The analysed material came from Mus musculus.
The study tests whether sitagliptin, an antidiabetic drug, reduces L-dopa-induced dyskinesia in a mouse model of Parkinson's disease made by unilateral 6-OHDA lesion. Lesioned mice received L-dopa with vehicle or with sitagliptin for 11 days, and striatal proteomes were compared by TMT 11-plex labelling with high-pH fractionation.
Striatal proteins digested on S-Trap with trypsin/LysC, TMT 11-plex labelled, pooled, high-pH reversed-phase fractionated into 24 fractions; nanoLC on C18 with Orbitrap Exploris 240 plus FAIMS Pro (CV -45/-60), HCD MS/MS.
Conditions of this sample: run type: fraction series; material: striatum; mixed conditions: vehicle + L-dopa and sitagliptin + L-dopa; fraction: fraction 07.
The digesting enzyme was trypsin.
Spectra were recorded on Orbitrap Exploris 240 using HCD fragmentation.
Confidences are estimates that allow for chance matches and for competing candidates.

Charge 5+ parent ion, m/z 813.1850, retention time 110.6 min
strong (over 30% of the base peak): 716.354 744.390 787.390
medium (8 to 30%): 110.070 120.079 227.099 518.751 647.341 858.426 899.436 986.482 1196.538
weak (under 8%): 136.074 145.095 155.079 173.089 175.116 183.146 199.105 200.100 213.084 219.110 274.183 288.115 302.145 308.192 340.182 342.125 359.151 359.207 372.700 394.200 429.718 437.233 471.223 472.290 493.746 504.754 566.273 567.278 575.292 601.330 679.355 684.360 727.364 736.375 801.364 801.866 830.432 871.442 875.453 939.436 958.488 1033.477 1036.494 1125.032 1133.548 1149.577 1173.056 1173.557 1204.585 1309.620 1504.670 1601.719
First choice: (+229.16)-EIEDAAQFATADPEPPLEELGYHIYSSDPPFEVR
Confidence: firm
Chemical formula: C181[13C]4H270N41[15N]O61
Calculated monoisotopic mass: 4060.9421 Da
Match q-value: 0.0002
From protein: Pyruvate dehydrogenase E1 component subunit alpha, somatic form, mitochondrial (Pdha1, P35486)
Protein positions: 345-378
Fragment assignments: H immonium = 110.070, F immonium = 120.079, Y immonium = 136.074, AT-CO internal = 145.095, AT-H2O internal = 155.079, AT internal = 173.089, y1 = 175.116, PE-CO internal = 199.105, AQ internal = 200.100, DP internal = 213.084, FA internal = 219.110, PE internal = 227.099, y2 = 274.183, TAD internal = 288.115, PPL internal = 308.192, PLE internal = 340.182, DPE internal = 342.125, ATAD internal = 359.151, b1 = 359.207, y6 2+ = 372.700, EPPL internal = 437.233, b2 = 472.290, PPLEE internal = 566.273, b3 = 601.330, y5 = 647.341, PPLEEL internal = 679.355, b4 = 716.354, y6-NH3 = 727.364, y6 = 744.390, b5 = 787.390, a6 = 830.432, b6 = 858.426, a7 = 958.488, b7 = 986.482, y9 = 1033.477, b8 = 1133.548, y20 2+ = 1173.056, y20 2+ isotope = 1173.557, y10 = 1196.538, b9 = 1204.585, y11 = 1309.620